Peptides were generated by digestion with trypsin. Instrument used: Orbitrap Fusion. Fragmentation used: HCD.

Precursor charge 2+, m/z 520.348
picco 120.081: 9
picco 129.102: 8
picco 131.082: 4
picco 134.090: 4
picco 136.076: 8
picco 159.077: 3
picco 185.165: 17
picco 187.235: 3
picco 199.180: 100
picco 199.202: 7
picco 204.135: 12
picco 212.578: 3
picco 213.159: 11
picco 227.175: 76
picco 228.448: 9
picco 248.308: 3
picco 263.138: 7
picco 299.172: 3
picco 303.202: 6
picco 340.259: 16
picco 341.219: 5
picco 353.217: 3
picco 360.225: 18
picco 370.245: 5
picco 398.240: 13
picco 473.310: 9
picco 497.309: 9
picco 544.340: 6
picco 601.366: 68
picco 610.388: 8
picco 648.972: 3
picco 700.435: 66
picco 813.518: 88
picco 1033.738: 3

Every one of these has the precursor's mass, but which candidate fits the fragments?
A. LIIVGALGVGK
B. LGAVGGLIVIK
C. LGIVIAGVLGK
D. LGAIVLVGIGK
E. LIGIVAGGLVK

Best fit: A
The counts of b and y ions that match are 10 for A, 2 for B, 3 for C, 2 for D and 4 for E.

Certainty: firm, 99%
Peak annotations: 129.102 (y1-H2O), 185.165 (int IV-CO), 199.180 (a2), 204.135 (y2), 213.159 (int IV), 227.175 (b2), 299.172 (int GALG), 303.202 (y3), 340.259 (b3), 341.219 (int IVGA), 360.225 (y4), 473.310 (y5), 544.340 (y6), 601.366 (y7), 700.435 (y8), 813.518 (y9)